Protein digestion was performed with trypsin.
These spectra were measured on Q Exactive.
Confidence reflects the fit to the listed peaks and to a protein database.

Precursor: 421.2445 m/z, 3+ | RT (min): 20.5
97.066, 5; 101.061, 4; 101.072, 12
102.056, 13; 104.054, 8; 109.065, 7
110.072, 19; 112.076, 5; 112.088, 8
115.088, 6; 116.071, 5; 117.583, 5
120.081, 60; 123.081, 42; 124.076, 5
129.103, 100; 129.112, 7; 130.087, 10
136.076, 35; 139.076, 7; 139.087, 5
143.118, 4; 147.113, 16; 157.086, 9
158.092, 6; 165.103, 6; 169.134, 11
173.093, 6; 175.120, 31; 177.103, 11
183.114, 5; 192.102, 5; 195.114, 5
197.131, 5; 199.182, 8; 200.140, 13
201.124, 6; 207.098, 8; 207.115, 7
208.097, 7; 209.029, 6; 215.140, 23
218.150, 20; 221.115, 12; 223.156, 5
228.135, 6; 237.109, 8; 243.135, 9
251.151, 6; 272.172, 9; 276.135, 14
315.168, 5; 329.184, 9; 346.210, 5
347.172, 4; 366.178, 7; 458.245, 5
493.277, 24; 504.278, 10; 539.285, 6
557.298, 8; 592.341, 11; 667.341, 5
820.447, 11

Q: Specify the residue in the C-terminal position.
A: That is lysine (K).

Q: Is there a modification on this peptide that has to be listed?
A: No, none.

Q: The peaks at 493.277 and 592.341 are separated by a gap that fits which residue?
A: Observed 99.064, residue mass 99.068, matched to valine (V).

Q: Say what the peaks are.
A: 101.072 [Q immonium], 102.056 [E immonium], 120.081 [F immonium], 129.103 [y1-H2O], 130.087 [y1-NH3], 147.113 [y1], 200.140 [y2-H2O], 201.124 [y2-NH3], 215.140 [a2], 218.150 [y2], 243.135 [b2], 315.168 [int. AKD], 329.184 [y3-NH3], 346.210 [y3], 347.172 [int. FQA], 493.277 [y4], 539.285 [b5-H2O], 557.298 [b5], 592.341 [y5], 820.447 [y7]

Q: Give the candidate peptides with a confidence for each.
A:
#1 LEAKDLVFQAK (confidence 0.99)

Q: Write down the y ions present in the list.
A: y1, y2, y3, y4, y5 and y7.